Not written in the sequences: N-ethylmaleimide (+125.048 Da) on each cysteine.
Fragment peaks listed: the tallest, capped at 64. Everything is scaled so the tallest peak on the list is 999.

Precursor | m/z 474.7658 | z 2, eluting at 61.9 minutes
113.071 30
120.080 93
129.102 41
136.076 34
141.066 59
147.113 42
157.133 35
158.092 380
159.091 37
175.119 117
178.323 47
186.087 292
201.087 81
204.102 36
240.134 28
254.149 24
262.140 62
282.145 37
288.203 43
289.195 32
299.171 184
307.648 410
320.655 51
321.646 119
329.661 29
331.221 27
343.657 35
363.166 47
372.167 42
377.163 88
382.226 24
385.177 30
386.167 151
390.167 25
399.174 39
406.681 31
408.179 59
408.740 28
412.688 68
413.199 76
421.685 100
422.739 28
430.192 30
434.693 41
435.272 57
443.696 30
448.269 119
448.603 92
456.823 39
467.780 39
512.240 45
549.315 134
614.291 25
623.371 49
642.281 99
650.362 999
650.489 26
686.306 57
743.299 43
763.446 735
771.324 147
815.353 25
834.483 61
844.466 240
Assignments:
175.119 → y1
288.203 → y2
435.272 → y3
549.315 → y4
650.362 → y5
763.446 → y6
382.226 → y6++
834.483 → y7
186.087 → b2
299.171 → b3
408.740 → y7-H2O++
282.145 → b3-NH3
158.092 → a2
363.166 → internal TNF
120.080 → imm. F
Proposed sequence: NAITNFLR
Posterior probability: 90%
Next best: NALTNFLR, probability 5%
The sequence fits with Ile and with Leu.
Modified residues: none; Elemental formula: C42H69N13O12; Calculated mass: 947.5189 Da; Mass error: -1.9 ppm; Precursor neutral mass: 947.517 Da; Order taken from the database: none

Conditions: Species in the dataset: Yarrowia lipolytica and Rhodotorula toruloides. Sample details: strain: IFO0880; material: cells; method: label-free data-dependent acquisition, Orbitrap Fusion Lumos. Digested with trypsin. Spectra were acquired by HCD fragmentation.